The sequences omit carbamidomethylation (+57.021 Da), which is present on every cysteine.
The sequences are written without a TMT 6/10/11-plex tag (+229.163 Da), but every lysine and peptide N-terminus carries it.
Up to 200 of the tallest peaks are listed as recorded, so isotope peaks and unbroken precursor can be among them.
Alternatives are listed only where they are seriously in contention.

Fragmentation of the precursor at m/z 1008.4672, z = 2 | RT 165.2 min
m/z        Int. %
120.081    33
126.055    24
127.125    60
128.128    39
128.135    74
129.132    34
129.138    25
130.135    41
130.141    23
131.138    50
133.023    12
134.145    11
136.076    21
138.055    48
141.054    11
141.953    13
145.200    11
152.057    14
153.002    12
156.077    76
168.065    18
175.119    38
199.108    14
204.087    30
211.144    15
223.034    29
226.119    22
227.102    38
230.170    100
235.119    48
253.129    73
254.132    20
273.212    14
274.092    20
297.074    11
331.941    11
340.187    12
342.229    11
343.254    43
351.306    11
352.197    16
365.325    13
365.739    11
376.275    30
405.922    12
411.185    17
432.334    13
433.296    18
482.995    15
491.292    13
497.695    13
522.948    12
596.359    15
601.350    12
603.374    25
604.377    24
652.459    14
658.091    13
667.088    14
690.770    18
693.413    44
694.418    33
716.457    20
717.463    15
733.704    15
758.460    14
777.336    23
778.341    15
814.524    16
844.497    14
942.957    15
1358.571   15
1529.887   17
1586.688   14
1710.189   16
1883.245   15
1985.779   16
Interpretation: none found
Neutral mass: 2014.920 Da

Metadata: Organism: Homo sapiens. Experimental condition: material: cells; medium: IMDM with GlutaMAX and 10% fetal bovine serum; extract: pSer/pThr phosphopeptides (Ti4+-IMAC). Proteins were proteolysed with trypsin. Instrument = Q Exactive Plus; fragmentation = HCD.